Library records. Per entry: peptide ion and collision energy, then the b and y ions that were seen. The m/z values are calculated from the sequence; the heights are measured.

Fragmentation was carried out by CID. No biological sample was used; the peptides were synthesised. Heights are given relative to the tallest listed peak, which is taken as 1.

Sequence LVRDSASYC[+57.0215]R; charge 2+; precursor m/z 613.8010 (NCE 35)
175.119 0.060 y1+, 213.160 0.060 b2+
335.150 0.080 y2+, 369.261 0.190 b3+
446.730 0.020 b8++, 484.288 0.660 b4+
498.213 0.140 y3+, 507.725 0.210 y8++
526.745 0.040 b9++, 557.259 0.090 y9++
571.320 0.100 b5+, 585.245 0.250 y4+
642.357 0.140 b6+, 656.282 0.190 y5+
729.389 0.250 b7+, 743.314 1.000 y6+
858.341 0.780 y7+, 892.452 0.470 b8+
1052.483 0.340 b9+

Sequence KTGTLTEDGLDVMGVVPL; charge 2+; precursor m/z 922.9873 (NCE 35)
328.223 0.100 y3+, 388.219 0.010 b4+
427.292 0.010 y4+, 484.313 0.030 y5+
501.303 0.030 b5+, 602.351 0.040 b6+
615.353 0.040 y6+, 615.814 0.020 b12++
681.334 0.020 b13++, 709.845 0.060 b14++
714.422 0.040 y7+, 731.393 0.060 b7+
759.379 0.500 b15++, 808.914 0.800 b16++
829.449 0.030 y8+, 846.420 0.090 b8+
857.440 0.140 b17++, 903.442 0.020 b9+
999.554 0.050 y10+, 1016.526 0.070 b10+
1114.581 0.020 y11+, 1131.553 0.050 b11+
1230.621 0.090 b12+, 1243.624 0.020 y12+
1344.672 0.020 y13+, 1361.662 0.080 b13+
1418.683 0.020 b14+, 1517.752 0.270 b15+
1616.820 1.000 b16+

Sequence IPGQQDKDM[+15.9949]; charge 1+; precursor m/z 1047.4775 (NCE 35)
409.175 0.060 y3+, 524.202 0.170 y4+
639.310 0.290 b6+, 652.261 0.050 y5+
767.405 0.590 b7+, 780.319 0.050 y6+
837.341 1.000 y7+, 882.432 0.790 b8+
934.393 0.360 y8+

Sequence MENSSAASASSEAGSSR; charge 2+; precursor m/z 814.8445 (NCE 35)
261.090 0.030 b2+, 262.151 0.020 y2+
349.183 0.050 y3+, 375.133 0.040 b3+
406.204 0.160 y4+, 462.165 0.040 b4+
477.242 0.210 y5+, 549.197 0.040 b5+
584.265 0.040 y13++, 606.284 0.140 y6+
620.234 0.100 b6+, 684.803 0.070 y15++
691.272 0.120 b7+, 693.316 0.330 y7+
749.324 0.020 y16++, 778.304 0.100 b8+
780.348 0.750 y8+, 849.341 0.110 b9+
851.385 0.510 y9+, 936.373 0.080 b10+
938.417 1.000 y10+, 1009.454 0.850 y11+
1023.405 0.030 b11+, 1080.492 0.420 y12+
1152.447 0.080 b12+, 1167.524 0.210 y13+
1223.484 0.080 b13+, 1254.556 0.110 y14+
1280.506 0.040 b14+, 1367.538 0.030 b15+
1368.599 0.060 y15+, 1454.570 0.010 b16+

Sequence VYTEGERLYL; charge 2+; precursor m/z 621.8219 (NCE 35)
263.139 0.200 b2+, 295.165 0.240 y2+
364.187 0.070 b3+, 375.711 0.030 y6++
408.249 0.040 y3+, 418.201 0.030 b7++
440.232 0.020 y7++, 474.743 0.250 b8++
490.756 0.180 y8++, 493.229 0.090 b4+
550.251 0.050 b5+, 556.275 1.000 b9++
564.350 0.140 y4+, 572.288 0.080 y9++
679.293 0.040 b6+, 693.393 0.080 y5+
750.414 0.280 y6+, 835.394 0.110 b7+
879.457 0.170 y7+, 948.479 0.630 b8+
980.505 0.570 y8+, 1111.542 0.130 b9+

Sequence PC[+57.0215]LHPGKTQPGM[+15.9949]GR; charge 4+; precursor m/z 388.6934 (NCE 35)
232.140 0.020 y2+, 254.620 0.090 b4++
258.091 0.030 b2+, 267.129 0.150 y5++
348.847 1.000 y10+++, 371.175 0.040 b3+
372.859 0.790 b10+++, 379.176 0.040 y3+
391.866 0.020 b11+++, 394.533 0.020 y11+++
432.228 0.030 y12+++, 436.197 0.050 y4+
440.878 0.010 b12+++, 446.229 0.020 b8++
459.885 0.010 b13+++, 474.240 0.060 y9++
485.571 0.060 y13+++, 508.234 0.230 b4+
510.258 0.070 b9++, 522.766 0.240 y10++
533.250 0.140 y5+

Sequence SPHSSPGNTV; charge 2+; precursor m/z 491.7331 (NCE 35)
219.134 0.467 y2+, 322.151 0.100 b3+
333.177 0.033 y3+, 382.670 0.067 b8++
409.183 0.033 b4+, 433.194 1.000 b9++
487.251 0.067 y5+, 574.283 0.067 y6+
650.289 0.067 b7+, 661.315 0.067 y7+
764.332 0.833 b8+, 865.380 0.133 b9+